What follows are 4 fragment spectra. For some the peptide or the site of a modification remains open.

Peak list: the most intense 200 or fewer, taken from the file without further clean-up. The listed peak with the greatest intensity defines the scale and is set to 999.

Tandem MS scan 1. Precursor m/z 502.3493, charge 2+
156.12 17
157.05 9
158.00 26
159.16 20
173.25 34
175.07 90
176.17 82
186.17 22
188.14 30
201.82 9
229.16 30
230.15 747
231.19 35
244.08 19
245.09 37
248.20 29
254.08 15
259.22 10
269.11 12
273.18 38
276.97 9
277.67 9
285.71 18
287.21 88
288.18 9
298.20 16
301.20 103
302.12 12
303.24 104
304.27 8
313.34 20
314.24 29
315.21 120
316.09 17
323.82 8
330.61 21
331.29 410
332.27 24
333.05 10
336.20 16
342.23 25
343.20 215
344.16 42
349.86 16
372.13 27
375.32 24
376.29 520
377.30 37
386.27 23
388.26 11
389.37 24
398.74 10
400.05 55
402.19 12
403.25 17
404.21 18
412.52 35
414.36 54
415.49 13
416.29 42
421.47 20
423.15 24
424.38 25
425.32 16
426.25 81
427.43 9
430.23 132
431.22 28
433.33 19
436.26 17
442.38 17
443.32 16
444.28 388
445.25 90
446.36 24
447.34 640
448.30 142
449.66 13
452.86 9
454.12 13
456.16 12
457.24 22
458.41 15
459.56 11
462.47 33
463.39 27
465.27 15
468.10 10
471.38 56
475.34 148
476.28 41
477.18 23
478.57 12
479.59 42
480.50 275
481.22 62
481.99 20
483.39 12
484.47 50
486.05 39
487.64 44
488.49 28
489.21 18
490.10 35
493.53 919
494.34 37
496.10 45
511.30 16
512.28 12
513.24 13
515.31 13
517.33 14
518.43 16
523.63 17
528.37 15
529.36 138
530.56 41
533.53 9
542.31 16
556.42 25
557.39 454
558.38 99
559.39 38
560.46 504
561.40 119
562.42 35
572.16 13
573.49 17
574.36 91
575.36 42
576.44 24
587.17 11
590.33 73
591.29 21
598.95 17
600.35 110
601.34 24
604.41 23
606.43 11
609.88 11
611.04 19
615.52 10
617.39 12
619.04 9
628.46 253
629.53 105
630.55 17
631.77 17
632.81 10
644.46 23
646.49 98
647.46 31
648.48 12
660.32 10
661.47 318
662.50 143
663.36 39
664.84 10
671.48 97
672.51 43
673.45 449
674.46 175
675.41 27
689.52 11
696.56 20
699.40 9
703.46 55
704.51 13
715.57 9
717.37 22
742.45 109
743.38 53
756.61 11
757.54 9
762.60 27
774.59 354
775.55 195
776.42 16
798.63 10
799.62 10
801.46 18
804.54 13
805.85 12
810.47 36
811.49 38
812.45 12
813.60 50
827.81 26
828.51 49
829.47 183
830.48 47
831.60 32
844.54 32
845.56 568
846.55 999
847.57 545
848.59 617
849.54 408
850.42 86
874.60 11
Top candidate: unassigned

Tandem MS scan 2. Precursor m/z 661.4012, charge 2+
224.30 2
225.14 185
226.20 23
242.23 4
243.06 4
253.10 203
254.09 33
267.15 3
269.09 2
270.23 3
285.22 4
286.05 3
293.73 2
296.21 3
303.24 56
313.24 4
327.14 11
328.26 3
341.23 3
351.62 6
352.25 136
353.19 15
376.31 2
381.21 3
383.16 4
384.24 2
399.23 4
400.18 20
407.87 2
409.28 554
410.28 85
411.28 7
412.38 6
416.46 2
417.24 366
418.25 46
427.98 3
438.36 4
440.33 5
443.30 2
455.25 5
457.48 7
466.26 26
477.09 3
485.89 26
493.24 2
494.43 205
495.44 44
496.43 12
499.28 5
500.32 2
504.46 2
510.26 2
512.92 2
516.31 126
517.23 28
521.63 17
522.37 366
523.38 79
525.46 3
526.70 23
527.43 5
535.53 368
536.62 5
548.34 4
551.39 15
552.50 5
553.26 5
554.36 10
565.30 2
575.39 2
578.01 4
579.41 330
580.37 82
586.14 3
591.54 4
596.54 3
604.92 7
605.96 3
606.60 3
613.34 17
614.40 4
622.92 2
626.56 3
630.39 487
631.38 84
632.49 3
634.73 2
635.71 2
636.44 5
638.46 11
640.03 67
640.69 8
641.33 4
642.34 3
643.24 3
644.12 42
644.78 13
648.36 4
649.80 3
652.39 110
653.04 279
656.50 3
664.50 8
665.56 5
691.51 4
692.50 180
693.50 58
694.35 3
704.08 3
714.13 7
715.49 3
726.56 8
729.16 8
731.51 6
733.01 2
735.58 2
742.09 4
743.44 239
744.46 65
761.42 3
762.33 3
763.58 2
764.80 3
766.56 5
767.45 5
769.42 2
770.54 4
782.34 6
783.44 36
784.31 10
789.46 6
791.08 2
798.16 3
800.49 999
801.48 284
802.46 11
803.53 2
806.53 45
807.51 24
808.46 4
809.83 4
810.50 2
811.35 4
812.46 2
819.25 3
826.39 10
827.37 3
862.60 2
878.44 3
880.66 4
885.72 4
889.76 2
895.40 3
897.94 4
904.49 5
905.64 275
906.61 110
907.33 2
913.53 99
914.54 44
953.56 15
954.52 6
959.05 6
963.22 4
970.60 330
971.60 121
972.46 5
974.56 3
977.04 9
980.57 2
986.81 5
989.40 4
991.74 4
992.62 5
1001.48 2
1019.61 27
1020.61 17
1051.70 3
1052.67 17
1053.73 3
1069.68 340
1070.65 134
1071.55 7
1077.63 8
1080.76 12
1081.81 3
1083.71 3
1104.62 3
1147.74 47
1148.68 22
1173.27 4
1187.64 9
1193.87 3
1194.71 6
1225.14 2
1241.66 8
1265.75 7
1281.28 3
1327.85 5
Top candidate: not identified

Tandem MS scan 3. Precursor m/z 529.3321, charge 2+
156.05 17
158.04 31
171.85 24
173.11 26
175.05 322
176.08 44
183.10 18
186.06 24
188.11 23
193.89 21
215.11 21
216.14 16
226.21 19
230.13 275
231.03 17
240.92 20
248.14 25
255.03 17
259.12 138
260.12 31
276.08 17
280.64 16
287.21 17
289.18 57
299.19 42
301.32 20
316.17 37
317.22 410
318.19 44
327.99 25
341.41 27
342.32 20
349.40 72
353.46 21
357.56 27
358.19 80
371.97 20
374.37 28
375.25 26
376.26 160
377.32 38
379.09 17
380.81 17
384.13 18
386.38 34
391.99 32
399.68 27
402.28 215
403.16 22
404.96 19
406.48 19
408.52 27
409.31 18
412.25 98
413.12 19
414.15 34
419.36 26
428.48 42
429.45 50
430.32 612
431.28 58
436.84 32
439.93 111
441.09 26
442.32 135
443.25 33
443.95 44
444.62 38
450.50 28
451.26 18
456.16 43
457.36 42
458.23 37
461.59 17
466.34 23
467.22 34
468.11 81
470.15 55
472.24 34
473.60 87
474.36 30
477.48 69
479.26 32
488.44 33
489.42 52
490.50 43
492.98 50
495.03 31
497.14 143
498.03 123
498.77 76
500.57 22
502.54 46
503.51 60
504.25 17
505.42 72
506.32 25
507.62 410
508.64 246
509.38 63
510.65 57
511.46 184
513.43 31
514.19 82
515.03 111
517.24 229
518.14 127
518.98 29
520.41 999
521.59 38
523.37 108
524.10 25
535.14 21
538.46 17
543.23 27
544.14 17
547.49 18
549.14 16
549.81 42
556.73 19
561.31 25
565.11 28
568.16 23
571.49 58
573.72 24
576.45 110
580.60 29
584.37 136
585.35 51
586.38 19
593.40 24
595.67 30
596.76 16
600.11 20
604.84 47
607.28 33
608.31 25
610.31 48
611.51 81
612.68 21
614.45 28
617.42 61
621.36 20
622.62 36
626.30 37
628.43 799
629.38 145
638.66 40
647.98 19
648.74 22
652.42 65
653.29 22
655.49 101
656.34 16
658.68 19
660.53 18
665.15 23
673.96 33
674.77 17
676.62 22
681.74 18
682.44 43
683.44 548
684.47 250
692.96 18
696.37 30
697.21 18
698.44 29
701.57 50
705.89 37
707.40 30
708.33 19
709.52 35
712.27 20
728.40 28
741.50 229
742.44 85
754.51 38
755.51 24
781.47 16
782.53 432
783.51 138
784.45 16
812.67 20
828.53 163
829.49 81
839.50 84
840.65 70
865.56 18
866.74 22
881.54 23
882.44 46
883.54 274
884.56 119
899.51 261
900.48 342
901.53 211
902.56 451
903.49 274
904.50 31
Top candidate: [+229.1629]-SLPGVVTR
Chance of being right: 80%
Alternative assignments: none of these - 20%
Peak identities:
prec-H2O++	520.41
y6	628.43
b2	430.32
b5	683.44
b6	782.53
b1	317.22
y1	175.05
b7	883.54
b5 isotope	684.47
y7	741.50
a2	402.28
y6 isotope	629.38
y2-NH3	259.12
b6 isotope	783.51
b4	584.37
b7 isotope	884.56
a5	655.49
b2-H2O	412.25
y7 isotope	742.44
y3-NH3	358.19
b3-H2O	509.38
b2 isotope	431.28
a1	289.18
b4 isotope	585.35
b2-H2O isotope	413.12

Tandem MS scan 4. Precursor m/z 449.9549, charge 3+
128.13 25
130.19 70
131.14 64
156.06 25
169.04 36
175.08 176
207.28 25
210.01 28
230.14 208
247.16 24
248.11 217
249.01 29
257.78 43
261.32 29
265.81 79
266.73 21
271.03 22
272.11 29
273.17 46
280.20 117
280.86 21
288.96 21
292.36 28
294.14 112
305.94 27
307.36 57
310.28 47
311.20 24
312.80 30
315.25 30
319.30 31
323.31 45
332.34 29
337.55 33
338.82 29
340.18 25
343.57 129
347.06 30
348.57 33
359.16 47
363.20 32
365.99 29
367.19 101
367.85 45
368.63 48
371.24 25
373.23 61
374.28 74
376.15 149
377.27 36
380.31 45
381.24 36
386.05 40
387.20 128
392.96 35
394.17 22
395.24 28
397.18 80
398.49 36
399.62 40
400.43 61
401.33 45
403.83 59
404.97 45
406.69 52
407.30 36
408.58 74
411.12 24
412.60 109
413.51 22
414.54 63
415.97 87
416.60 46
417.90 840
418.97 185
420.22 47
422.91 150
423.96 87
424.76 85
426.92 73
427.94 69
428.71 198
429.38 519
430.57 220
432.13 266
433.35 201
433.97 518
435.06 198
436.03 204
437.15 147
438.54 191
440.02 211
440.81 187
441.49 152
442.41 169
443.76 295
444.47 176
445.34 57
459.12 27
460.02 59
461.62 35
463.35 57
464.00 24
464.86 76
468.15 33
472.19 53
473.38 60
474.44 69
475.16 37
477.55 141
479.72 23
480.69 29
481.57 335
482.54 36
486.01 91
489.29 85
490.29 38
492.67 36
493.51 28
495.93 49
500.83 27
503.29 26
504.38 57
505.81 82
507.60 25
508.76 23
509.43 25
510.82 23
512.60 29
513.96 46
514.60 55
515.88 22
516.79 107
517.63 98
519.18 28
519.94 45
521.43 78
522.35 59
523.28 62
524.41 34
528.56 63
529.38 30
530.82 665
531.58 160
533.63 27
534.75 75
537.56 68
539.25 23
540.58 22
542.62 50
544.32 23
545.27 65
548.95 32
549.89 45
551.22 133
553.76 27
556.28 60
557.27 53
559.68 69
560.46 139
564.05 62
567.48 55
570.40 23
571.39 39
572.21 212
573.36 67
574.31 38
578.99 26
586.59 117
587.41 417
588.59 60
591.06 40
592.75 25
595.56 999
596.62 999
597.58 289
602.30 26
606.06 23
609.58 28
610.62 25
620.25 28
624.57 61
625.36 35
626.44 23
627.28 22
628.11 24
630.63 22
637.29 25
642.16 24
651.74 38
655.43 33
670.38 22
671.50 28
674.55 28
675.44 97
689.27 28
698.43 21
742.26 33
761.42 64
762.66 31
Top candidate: [+229.1629]-K[+229.1629]WTSVIR
Chance of being right: 35%
Alternative assignments: none of these - 65%
Peak identities:
b5++	530.82
b1 or b6++	587.41
b4++	481.57
y1	175.08
y3	387.20

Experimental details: This sample is of Homo sapiens origin. Proteins were cut into peptides with trypsin. The instrument was Orbitrap Fusion, and the fragmentation method was CID. Fragments were measured at unit resolution, so match them within 0.5 m/z.